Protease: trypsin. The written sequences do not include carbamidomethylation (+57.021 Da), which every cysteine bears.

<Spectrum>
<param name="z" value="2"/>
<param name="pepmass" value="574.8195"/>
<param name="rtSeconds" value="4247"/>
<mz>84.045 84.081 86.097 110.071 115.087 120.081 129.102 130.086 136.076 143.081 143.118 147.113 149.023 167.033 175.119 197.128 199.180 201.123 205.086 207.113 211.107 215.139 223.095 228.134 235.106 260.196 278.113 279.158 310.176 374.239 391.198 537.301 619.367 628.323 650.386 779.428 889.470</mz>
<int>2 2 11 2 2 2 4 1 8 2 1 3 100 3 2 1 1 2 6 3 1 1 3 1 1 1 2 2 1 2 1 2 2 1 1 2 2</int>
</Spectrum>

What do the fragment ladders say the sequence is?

Precursor m/z = 574.8195, charge = 2+, neutral mass = 1147.624 Da.

y series from the C-terminal end, starting value H2O + H+ (19.018):
y1 147.113: +128.095 = K
y2 260.196: +113.083 = L/I
y3 374.239: +114.043 = N
y4 537.301: +163.062 = Y
y5 650.386: +113.085 = L/I
y6 779.428: +129.042 = E
How far from the last y ion to MH+? 369.20 = a gap (residues unknown)

These singly charged ions give only part of the sequence: <gap 369.20>ELYNLK. Mass does not tell L from I, so L stands for either.

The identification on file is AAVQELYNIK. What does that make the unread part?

AAVQ weighs 369.201, for the gap of 369.20.
Peptide mass: 1147.624 Da (calculated).

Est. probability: 99%
Peak labels: 84.05 (Imm-E-H2O), 84.08 (Imm-K-NH3), 86.10 (Imm-L/I), 115.09 (a2), 129.10 (y1-H2O), 130.09 (y1-NH3), 136.08 (Imm-Y), 143.08 (b2), 147.11 (y1), 260.20 (y2), 374.24 (y3), 537.30 (y4), 650.39 (y5), 779.43 (y6), 889.47 (y7-H2O)